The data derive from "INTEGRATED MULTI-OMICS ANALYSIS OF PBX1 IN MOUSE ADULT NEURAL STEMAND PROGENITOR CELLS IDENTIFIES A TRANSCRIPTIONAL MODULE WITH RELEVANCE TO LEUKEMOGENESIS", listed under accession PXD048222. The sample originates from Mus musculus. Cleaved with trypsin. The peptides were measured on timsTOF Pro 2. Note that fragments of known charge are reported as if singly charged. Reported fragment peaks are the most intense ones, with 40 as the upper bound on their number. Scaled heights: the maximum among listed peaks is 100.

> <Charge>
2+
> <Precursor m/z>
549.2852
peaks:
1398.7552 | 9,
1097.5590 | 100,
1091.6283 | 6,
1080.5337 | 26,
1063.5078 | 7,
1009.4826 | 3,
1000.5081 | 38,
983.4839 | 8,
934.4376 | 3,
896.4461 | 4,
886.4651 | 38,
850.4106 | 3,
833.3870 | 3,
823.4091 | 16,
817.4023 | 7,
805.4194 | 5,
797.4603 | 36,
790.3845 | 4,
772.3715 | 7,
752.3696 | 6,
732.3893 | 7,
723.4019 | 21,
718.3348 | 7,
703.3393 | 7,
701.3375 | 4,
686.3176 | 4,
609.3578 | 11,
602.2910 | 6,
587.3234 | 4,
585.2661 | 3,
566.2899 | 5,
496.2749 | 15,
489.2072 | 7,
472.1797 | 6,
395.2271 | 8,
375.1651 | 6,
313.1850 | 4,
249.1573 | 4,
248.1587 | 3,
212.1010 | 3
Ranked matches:
1. PNYNLTFTK	99%
Modified residues: none
Elemental formula: C51H76N12O15
Monoisotopic mass: 1096.5553 Da
Matched intensity: 63%
Bond coverage: 7 of 8
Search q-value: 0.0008
Source protein: Mitochondrial 10-formyltetrahydrofolate dehydrogenase (Aldh1l2, Q8K009)
Residues: 573-581
Protein's organism: Mus musculus
Observed mass: 1096.556 Da
Identified fragments:
b2 212.1010
y2 248.1587
b3 375.1651
y3 395.2271
b4-NH3 472.1797
b4 489.2072
y4 496.2749
b5-NH3 585.2661
b5 602.2910
y5 609.3578
b6-NH3 686.3176
b6 703.3393
y6 723.4019
b7-NH3 833.3870
b7 850.4106
y7 886.4651
y8-NH3 983.4839
y8 1000.5081
parent 1097.5590